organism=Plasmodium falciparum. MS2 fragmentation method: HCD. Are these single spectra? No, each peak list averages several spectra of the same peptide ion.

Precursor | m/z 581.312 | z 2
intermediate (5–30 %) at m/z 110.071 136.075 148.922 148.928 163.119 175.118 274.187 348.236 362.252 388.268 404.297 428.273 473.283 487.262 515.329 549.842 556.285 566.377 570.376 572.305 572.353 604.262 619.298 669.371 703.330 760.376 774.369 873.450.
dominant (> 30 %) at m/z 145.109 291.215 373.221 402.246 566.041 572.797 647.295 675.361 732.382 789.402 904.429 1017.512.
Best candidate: (itraq4)-IDNC(cam)ILNR [99%]
Mods: an iTRAQ 4-plex tag on the N-terminus and carbamidomethylation on C4; Chemical formula: C45[13C]3H84N15[15N]O15S; Explained intensity: 49%
Assignments:
* 145.109 = whole tag
* 175.118 = y1
* 373.221 = b2
* 402.246 = y3
* 487.262 = b3
* 515.329 = y4
* 572.305 = precursor-H2O^2
* 572.797 = precursor-NH3^2
* 619.298 = a4
* 647.295 = b4
* 675.361 = y5
* 732.382 = a5
* 760.376 = b5
* 789.402 = y6
* 873.450 = b6
* 904.429 = y7